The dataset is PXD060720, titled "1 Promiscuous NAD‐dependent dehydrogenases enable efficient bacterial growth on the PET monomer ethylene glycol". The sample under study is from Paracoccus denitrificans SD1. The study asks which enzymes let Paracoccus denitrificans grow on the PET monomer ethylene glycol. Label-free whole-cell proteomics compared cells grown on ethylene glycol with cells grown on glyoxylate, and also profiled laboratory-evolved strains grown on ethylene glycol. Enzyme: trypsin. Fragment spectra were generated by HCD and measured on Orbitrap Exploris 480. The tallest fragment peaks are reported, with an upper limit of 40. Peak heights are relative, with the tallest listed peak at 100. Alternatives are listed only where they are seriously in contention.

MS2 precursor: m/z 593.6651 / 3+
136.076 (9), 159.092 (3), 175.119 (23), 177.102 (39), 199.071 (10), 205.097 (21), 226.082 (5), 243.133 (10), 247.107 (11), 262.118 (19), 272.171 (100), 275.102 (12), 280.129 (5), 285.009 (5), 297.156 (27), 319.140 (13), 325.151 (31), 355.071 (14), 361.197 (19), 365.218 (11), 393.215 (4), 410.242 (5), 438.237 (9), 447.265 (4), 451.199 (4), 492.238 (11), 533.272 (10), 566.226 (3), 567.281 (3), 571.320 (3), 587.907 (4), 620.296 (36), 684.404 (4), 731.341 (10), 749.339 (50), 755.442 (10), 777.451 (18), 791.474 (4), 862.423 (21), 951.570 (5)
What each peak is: y1 +R 175.119, y2 +P 272.171, y5 +IAD 571.320, y6 +L 684.404, y7 +A 755.442, y9 +PV 951.570, b5 533.272, int PPVA 365.218, int PTPP 393.215
Match: FSNALPTPPVALIADPR
Match probability: 90%
Mods: none
Formula: C82H131N21O23
Backbone bonds with an ion: 7 of 16
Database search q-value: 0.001
Protein: Sel1 domain protein repeat-containing protein (Pden_4745, A1BBB2)
Protein positions: 315-331
Species: Paracoccus denitrificans